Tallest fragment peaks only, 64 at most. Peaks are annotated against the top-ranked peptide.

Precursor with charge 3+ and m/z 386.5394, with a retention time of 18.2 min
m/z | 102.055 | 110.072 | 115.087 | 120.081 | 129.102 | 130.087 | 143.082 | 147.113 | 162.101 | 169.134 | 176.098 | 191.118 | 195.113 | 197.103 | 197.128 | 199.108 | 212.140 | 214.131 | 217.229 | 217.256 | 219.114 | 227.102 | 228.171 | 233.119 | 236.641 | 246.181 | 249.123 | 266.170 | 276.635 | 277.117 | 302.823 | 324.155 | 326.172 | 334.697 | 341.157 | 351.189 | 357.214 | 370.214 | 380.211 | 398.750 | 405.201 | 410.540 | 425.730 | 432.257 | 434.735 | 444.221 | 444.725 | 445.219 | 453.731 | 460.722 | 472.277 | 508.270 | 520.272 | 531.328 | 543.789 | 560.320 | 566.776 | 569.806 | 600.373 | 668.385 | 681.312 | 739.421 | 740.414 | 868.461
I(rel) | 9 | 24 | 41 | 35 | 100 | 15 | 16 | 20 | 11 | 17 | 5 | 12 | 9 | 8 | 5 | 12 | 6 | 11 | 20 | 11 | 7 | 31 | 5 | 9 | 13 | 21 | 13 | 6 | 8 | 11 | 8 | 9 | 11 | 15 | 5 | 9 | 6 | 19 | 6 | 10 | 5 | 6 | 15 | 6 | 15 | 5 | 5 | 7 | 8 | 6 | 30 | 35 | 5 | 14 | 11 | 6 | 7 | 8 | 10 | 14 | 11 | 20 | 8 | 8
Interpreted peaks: 129.102 y_1-H2O; 115.087 a_2; 120.081 Imm-F; 508.270 y_8++; 110.072 Imm-H; 739.421 y_6; 147.113 y_1; 370.214 y_6++; 143.082 b_2; 334.697 y_5++; 434.735 y_7++; 130.087 y_1-NH3; 425.730 y_7-H2O++; 668.385 y_5; 531.328 y_4; 543.789 y_9++; 102.055 Imm-E; 868.461 y_7; 266.170 y_4++; 432.257 y_3
Candidate sequences:
- AAFEAHVREK (99%)
PTMs: none | Formula: C51H80N16O15 | Monoisotopic mass: 1156.5989 Da | Backbone bonds with an ion: 8 of 9 | Measured neutral mass: 1156.596 Da

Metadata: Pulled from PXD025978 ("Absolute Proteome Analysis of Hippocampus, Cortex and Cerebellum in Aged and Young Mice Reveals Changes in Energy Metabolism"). The sample is from Mus musculus. The sample was digested using trypsin. The spectra come from Q Exactive HF, and fragmentation was by HCD.